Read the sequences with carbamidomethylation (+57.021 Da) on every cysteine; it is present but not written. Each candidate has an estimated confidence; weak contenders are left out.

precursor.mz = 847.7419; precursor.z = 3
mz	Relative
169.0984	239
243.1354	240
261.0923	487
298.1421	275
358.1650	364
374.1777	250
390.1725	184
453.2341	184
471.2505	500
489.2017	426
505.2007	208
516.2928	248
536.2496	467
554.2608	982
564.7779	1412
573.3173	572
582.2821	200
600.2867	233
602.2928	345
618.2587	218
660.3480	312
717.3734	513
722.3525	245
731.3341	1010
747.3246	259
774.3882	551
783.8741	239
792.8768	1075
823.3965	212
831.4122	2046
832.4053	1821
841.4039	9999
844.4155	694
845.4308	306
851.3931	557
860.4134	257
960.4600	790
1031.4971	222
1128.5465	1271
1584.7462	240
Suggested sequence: M(+15.99)ELDLELPPGTGGSPAEGGGSGGGGGLR (prob. 0.99)
Modified residues: oxidation on M1 | Theoretical neutral mass: 2540.1813 Da | Explained intensity: 78% | Organism: Homo sapiens | Order taken from the database: M1-L3, L5-E6, P9-S14, G23-R28
Peak assignments:
* 169.0984 = int PA
* 243.1354 = int EL
* 298.1421 = int PAE
* 358.1650 = int ELD
* 390.1725 = b3
* 471.2505 = int ELDL
* 505.2007 = b4
* 516.2928 = y6
* 564.7779 = y14 2+
* 573.3173 = y7
* 660.3480 = y8
* 717.3734 = y9
* 747.3246 = b6
* 774.3882 = y10
* 783.8741 = y20-H2O 2+
* 792.8768 = y20 2+
* 831.4122 = y11
* 832.4053 = y21-H2O 2+
* 841.4039 = y21 2+
* 860.4134 = b7
* 960.4600 = y12
* 1031.4971 = y13
* 1128.5465 = y14
* 1584.7462 = y20

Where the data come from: This sample is of Homo sapiens origin. Proteolysis: trypsin. MS/MS fragmentation: HCD.